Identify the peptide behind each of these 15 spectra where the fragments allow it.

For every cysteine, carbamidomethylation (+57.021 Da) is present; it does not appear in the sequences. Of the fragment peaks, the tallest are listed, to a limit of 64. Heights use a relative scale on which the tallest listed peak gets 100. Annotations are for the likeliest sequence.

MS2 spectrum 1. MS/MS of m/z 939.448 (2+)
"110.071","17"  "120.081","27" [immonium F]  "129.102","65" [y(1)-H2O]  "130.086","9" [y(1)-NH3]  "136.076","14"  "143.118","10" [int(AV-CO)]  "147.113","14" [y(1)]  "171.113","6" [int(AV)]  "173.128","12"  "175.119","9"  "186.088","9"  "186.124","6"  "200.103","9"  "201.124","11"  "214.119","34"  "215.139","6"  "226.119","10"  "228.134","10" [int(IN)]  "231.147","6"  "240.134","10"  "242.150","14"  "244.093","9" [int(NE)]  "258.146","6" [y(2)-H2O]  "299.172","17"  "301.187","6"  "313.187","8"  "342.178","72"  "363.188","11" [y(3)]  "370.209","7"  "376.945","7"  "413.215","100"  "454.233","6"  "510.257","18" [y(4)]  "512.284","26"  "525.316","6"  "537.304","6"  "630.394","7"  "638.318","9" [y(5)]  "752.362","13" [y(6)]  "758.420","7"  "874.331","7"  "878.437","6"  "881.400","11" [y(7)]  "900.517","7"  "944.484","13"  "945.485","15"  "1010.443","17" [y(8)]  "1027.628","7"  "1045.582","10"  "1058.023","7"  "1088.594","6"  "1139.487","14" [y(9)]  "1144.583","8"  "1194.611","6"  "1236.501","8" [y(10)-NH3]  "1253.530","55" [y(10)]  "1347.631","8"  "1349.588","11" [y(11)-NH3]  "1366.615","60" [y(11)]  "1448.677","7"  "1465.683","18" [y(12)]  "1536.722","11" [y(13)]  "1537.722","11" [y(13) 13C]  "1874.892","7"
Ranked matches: {"[Acetyl]-GIQ[Deamidated]AVINEEENQFSEK": 0.90}
Molecular formula: C80H124N20O32
Calculated monoisotopic mass: 1876.8691 Da
Share of listed intensity explained: 43%

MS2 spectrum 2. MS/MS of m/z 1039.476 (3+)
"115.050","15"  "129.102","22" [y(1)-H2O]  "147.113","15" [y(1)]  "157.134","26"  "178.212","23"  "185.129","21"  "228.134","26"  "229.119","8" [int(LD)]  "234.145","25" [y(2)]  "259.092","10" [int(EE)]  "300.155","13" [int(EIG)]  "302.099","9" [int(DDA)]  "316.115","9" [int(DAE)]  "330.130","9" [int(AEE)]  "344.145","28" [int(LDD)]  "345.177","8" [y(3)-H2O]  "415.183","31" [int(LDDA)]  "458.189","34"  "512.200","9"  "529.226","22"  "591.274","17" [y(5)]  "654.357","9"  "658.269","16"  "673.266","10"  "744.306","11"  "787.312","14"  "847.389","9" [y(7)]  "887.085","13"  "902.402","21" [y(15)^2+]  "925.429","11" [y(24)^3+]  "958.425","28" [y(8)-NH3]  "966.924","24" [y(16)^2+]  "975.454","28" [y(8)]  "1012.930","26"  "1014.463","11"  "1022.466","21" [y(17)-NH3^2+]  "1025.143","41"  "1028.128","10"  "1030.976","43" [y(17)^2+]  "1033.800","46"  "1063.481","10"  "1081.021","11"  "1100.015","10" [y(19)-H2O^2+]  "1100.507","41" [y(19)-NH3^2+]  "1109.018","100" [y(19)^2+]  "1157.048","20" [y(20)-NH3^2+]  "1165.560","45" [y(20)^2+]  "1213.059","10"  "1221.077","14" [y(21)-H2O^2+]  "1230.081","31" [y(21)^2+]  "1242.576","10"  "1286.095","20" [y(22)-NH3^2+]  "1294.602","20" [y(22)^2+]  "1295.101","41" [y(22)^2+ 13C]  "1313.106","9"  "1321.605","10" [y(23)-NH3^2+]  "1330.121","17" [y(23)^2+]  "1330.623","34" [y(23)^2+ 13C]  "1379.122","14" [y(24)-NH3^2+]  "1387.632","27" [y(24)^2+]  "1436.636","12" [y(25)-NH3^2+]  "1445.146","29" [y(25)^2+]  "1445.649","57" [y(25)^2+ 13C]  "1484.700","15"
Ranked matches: {"[Acetyl]-ALDDAEEIGVKESNQNRNDQQQNNESK with an M+1 precursor": 0.99}
Molecular formula: C123H199N41O54
Calculated monoisotopic mass: 3114.4086 Da
Share of listed intensity explained: 68%

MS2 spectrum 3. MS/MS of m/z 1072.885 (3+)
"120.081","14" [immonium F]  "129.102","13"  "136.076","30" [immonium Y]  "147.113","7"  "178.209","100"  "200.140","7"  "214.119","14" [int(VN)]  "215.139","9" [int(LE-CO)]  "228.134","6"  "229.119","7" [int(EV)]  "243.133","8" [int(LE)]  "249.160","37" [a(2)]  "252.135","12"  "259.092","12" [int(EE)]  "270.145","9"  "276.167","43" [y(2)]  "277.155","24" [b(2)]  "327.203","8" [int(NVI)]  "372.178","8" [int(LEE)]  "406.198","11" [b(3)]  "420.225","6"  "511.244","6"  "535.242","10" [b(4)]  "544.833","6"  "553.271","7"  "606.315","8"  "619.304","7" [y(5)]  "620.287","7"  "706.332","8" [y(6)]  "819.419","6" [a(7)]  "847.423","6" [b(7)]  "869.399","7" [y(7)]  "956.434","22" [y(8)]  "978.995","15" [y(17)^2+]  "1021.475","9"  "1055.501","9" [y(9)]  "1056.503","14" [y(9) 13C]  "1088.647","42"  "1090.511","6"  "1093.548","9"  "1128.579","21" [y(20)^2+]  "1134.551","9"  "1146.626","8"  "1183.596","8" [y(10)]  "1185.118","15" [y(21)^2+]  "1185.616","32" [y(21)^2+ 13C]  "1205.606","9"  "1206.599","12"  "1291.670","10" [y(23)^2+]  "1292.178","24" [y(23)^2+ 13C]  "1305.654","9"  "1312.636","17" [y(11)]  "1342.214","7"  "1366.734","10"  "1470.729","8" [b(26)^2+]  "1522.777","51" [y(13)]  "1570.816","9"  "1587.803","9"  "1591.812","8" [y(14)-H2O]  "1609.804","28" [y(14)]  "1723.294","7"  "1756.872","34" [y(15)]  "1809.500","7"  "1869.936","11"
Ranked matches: {"YLEEVNVIALDSIFSPIEKVSYSVEDTR with an M+1 precursor": 0.90}
Molecular formula: C145H227N33O49
Calculated monoisotopic mass: 3214.6285 Da
Share of listed intensity explained: 61%

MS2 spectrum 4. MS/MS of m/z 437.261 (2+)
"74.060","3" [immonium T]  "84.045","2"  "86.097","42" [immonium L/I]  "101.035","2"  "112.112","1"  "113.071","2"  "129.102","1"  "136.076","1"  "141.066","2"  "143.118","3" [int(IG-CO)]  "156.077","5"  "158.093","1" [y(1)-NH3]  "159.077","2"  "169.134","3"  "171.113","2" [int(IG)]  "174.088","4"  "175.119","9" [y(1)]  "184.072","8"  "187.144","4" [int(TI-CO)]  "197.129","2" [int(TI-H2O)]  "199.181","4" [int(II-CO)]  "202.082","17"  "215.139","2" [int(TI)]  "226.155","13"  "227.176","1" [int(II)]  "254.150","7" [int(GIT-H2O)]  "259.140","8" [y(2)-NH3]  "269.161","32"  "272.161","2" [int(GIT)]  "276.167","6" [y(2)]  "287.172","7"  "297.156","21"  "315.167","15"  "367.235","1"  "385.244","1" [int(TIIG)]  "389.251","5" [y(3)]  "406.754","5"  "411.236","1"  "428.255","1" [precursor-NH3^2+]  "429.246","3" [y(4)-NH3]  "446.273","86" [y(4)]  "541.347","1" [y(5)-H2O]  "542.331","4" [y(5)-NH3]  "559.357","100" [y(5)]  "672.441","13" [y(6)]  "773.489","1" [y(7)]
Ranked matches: {"[Acetyl]-GTIIGITR with an M+1 precursor": 0.90}
Molecular formula: C38H69N11O12
Calculated monoisotopic mass: 871.5127 Da
Share of listed intensity explained: 68%

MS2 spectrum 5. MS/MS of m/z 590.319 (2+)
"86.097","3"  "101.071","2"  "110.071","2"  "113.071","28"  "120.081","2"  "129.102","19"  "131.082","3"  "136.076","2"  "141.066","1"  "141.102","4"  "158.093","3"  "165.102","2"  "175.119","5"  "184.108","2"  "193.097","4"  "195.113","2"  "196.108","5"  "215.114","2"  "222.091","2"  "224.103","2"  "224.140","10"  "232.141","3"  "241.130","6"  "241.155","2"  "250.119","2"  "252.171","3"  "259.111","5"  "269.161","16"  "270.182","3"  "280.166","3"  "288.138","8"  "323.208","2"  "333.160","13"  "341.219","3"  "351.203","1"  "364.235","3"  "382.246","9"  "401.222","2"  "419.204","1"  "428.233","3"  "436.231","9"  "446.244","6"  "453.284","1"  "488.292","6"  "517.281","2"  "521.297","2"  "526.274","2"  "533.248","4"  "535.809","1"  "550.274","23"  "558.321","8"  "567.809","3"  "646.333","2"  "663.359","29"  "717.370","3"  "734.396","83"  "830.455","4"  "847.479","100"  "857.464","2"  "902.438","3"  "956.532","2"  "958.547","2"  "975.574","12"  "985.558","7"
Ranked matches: no peptide assigned

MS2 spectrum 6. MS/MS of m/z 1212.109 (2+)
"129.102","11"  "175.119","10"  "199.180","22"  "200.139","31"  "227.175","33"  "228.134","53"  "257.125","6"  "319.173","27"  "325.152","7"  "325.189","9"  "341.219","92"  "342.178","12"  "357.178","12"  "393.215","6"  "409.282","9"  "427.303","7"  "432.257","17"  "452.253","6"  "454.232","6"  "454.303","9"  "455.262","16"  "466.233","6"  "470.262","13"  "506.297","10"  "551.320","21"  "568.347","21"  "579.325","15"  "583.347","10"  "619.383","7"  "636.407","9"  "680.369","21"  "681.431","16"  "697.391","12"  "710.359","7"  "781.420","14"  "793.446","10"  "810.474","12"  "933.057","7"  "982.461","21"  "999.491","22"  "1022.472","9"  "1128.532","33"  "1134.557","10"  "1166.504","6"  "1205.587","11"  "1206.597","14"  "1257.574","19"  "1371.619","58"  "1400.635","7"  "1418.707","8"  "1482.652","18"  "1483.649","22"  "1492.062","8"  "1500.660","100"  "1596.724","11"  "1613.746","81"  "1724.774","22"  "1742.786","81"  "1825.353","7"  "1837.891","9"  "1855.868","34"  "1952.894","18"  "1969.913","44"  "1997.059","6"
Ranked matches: no confident match

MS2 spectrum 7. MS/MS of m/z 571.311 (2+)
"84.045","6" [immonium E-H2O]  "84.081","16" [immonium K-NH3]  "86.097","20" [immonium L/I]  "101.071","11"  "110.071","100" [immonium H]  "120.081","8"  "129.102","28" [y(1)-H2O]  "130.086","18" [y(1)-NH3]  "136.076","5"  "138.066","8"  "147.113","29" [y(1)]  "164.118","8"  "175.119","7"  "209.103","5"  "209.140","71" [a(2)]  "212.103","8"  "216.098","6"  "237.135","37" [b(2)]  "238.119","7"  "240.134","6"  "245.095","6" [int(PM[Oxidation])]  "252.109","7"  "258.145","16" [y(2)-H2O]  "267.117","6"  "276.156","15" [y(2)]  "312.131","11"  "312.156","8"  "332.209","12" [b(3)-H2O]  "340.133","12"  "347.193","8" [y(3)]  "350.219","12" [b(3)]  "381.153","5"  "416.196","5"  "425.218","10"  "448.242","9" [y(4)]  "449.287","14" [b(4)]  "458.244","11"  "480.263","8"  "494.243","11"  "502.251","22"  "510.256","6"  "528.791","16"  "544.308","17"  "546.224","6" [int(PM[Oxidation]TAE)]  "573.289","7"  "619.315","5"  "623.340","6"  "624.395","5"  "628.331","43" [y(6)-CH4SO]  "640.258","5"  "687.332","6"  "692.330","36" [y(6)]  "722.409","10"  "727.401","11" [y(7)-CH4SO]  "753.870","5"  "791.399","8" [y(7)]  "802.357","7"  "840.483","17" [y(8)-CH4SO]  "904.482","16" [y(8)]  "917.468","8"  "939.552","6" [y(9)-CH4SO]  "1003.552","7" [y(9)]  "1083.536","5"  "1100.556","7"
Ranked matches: {"HVIVPM[Oxidation]TAEK with an M+1 precursor": 0.99}
Molecular formula: C50H85N13O15S
Calculated monoisotopic mass: 1139.6009 Da
Share of listed intensity explained: 65%

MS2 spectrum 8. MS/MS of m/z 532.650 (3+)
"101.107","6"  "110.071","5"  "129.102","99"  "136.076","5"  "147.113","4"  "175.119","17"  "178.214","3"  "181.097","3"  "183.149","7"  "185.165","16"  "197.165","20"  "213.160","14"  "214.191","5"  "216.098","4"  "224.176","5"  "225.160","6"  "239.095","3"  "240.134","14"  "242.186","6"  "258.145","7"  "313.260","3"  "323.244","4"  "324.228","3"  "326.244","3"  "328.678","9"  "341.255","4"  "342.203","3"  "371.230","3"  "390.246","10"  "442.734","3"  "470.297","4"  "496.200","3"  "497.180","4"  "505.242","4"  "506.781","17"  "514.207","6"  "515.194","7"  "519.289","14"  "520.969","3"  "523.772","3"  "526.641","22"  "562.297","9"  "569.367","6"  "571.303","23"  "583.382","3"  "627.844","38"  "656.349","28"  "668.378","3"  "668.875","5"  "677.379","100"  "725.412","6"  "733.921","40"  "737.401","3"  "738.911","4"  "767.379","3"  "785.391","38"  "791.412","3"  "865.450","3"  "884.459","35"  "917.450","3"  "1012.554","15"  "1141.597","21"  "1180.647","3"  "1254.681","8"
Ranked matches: unknown

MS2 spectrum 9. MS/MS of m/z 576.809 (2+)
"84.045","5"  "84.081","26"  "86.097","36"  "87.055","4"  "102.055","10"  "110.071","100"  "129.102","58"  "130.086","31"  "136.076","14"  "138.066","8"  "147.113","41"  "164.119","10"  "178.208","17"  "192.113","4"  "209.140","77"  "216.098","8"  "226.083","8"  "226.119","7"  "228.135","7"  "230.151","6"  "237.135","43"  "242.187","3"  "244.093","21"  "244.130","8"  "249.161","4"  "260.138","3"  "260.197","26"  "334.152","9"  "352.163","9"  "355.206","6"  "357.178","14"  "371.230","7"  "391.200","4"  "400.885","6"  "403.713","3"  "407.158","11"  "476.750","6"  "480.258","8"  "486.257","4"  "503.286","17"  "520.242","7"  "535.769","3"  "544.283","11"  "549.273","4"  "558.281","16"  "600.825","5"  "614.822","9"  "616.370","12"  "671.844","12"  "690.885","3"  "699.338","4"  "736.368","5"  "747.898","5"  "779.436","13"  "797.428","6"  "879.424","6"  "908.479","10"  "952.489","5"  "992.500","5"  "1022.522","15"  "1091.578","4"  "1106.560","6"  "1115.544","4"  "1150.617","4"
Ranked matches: not identified

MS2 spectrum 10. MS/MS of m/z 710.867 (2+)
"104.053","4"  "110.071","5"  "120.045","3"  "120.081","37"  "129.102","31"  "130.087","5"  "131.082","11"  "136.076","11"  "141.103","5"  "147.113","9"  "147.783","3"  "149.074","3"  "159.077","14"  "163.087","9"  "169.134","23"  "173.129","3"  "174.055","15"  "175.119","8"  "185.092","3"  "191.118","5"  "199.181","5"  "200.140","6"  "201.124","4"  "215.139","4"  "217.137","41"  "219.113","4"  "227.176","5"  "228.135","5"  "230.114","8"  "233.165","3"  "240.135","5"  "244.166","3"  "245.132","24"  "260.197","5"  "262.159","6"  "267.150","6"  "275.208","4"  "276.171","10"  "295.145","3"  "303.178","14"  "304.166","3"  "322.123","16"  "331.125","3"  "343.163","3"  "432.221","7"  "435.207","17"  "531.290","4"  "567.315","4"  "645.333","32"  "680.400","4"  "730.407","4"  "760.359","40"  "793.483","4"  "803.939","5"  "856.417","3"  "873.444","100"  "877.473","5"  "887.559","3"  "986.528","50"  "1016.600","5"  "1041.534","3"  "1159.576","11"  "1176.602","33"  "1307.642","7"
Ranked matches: no confident match

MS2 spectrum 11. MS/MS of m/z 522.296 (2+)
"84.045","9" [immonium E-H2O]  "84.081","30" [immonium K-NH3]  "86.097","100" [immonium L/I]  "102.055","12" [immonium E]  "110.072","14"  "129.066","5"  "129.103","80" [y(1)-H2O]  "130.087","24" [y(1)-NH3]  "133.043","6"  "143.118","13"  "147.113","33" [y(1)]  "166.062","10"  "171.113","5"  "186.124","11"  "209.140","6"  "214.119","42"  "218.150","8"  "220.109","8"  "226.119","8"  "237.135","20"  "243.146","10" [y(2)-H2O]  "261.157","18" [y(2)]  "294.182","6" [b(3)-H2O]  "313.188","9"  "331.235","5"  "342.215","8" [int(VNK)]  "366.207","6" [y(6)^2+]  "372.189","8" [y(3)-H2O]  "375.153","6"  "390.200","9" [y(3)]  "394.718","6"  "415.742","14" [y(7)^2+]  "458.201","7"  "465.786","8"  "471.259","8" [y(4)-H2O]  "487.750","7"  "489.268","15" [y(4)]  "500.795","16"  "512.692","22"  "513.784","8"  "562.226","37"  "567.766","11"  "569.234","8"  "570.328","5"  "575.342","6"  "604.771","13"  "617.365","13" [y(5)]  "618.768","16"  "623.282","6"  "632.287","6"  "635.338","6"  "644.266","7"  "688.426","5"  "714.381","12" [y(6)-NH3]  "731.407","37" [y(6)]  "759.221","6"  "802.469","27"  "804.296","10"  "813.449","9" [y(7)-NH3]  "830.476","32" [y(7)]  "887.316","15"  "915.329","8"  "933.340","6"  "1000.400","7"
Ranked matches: {"[Acetyl]-GIVNKVENK with an M+1 precursor": 0.90}
Molecular formula: C45H79N13O15
Calculated monoisotopic mass: 1041.5819 Da
Share of listed intensity explained: 52%

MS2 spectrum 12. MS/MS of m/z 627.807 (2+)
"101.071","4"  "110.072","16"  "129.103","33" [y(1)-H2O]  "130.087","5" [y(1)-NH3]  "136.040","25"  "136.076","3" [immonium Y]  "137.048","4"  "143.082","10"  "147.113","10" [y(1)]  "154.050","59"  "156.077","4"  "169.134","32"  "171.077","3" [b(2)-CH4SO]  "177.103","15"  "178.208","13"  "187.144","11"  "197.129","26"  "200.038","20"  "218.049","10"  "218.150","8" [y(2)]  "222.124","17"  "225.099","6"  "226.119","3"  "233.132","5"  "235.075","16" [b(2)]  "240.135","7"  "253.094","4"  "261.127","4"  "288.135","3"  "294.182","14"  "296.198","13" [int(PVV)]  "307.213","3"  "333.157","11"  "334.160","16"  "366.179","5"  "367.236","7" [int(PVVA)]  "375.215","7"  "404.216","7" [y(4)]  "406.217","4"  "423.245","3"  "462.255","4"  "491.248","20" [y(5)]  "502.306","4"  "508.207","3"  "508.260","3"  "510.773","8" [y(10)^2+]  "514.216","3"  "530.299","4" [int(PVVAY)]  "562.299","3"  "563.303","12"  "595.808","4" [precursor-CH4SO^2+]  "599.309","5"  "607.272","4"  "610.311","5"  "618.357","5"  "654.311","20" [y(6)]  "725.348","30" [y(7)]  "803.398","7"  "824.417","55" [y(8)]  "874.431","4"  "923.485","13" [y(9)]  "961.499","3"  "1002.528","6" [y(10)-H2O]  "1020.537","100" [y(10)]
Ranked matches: {"SM[Oxidation]PVVAYSGEAK": 0.99}
Molecular formula: C54H87N13O19S
Calculated monoisotopic mass: 1253.5962 Da
Share of listed intensity explained: 46%

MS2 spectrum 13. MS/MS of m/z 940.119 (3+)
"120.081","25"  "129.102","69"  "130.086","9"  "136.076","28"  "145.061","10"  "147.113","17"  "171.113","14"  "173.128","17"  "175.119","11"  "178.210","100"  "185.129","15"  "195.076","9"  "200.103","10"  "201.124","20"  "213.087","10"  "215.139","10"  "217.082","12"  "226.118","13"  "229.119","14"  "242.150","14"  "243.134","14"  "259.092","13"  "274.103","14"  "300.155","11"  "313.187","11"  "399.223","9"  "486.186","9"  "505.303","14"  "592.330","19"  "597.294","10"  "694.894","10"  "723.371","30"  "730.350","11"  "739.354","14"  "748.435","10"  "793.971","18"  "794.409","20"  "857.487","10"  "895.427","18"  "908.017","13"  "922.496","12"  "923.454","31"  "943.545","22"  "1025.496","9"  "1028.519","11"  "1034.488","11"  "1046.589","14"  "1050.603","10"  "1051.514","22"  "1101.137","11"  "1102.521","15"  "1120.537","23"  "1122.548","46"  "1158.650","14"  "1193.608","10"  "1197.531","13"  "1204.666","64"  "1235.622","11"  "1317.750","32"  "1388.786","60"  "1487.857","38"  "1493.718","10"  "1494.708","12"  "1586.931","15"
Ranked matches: unidentified

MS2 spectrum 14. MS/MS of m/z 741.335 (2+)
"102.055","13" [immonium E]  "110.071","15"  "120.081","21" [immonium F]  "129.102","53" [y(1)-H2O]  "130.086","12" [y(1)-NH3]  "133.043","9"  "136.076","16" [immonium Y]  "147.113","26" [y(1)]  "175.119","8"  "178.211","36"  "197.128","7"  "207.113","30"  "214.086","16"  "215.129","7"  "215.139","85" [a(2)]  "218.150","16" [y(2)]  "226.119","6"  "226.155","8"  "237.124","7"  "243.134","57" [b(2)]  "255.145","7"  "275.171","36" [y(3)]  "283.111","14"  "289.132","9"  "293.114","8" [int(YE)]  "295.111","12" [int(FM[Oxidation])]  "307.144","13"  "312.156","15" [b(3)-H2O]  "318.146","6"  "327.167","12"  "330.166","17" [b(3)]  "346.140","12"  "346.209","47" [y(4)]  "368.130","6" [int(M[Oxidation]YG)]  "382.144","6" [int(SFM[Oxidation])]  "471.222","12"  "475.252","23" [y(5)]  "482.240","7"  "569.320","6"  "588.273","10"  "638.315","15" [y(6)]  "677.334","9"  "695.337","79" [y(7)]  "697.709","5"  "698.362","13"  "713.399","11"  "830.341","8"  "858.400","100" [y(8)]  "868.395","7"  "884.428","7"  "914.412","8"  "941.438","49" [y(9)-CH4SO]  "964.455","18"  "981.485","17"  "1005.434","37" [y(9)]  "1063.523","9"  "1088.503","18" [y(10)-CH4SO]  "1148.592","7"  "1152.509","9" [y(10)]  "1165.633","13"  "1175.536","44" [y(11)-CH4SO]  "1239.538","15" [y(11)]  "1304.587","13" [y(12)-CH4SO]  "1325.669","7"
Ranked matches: {"LESFM[Oxidation]YGYEAGAK": 0.99}
Molecular formula: C67H96N14O22S
Calculated monoisotopic mass: 1480.6544 Da
Share of listed intensity explained: 68%

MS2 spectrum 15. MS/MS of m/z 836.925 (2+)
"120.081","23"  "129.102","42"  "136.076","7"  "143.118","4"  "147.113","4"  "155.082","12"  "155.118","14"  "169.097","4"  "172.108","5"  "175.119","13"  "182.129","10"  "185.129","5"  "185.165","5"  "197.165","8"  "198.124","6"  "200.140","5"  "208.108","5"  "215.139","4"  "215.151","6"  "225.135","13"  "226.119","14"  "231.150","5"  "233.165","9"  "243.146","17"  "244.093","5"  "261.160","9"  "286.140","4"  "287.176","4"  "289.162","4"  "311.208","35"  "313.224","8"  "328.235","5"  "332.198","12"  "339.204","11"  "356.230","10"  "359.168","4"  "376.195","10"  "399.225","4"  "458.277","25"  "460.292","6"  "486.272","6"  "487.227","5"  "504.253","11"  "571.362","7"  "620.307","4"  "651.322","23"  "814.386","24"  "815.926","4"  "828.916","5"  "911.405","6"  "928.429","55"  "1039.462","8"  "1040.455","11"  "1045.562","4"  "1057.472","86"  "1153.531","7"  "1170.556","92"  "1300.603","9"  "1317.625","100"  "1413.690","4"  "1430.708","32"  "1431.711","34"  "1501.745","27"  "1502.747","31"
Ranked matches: none found

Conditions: The origin of the sample is Borreliella burgdorferi. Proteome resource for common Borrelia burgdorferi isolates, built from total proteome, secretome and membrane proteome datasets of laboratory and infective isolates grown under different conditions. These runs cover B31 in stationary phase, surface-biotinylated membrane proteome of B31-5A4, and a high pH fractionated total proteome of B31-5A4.